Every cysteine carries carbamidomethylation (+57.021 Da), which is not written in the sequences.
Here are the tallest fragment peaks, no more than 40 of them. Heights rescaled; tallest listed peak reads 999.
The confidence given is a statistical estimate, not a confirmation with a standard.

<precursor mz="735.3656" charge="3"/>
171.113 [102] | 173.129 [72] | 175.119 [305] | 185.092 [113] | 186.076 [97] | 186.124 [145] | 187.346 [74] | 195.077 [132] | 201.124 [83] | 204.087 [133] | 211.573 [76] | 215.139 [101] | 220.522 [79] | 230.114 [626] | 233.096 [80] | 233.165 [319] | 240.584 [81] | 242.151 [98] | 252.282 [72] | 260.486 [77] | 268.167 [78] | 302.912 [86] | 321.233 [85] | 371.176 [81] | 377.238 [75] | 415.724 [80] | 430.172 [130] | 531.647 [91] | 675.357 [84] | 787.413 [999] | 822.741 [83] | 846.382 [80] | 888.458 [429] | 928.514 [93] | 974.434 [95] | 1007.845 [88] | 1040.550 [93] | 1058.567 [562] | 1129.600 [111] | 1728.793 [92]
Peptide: TQGKPSCSQTAGLTPCLLER [90%]
Precursor mass error: +1.1 ppm
Bond coverage: 8 of 19
Observed mass: 2203.075 Da
Stretches of unproven order: T1-Q2, G3-S8, G12-L13, P15-E19
Marked peaks:
175.119 y1
787.413 y6
888.458 y7
1058.567 y9
1129.600 y10
230.114 b2
846.382 b8
974.434 b9
1040.550 y9-H2O
371.176 b7-H2O(2+)
171.113 int(GL)
185.092 int(PS)
186.124 int(GK)
215.139 int(LT)
242.151 int(AGL)

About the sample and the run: Cleaved with trypsin. Run on Q Exactive.